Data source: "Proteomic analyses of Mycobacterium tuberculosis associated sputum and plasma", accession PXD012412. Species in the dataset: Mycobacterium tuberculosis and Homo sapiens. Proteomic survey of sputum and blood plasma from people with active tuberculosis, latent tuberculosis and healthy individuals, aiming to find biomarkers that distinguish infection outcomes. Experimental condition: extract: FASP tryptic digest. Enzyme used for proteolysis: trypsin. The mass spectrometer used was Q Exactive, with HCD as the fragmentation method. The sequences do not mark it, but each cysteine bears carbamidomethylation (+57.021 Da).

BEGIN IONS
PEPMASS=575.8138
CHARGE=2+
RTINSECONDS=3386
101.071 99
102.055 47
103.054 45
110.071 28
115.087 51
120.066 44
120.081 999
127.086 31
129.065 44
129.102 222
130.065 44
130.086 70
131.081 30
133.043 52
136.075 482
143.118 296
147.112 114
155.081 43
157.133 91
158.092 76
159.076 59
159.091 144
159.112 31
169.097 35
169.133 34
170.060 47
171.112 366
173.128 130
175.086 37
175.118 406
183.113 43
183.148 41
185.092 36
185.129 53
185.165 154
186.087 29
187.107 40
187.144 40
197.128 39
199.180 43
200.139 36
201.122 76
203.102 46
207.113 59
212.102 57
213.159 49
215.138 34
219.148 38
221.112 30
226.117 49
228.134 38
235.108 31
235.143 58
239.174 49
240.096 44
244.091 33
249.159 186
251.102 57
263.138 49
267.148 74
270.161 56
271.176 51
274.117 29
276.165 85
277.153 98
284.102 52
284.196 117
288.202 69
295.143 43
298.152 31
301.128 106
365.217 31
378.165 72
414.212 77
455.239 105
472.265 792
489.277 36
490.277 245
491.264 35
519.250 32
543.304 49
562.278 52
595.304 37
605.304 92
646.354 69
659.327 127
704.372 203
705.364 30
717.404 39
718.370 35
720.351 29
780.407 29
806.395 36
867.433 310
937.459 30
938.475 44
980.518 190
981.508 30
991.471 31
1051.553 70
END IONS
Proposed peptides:
#1 VALYVDW(+15.99)IR	fairly confident
PTMs: oxidation on W7; Backbone bonds with an ion: 8 of 8; Organism: Homo sapiens; Measured neutral mass: 1149.613 Da; Stretches of unproven order: none
Peak assignments: y1 = 175.118; y2 = 288.202; y3 = 490.277; y4 = 605.304; y5 = 704.372; y6 = 867.433; y7 = 980.518; y8 = 1051.553; b2 = 171.112; b3 = 284.196; y1-NH3 = 158.092; y2-NH3 = 271.176; y3-H2O = 472.265; a2 = 143.118; int. YVD = 378.165; Y immonium = 136.075; W immonium = 159.091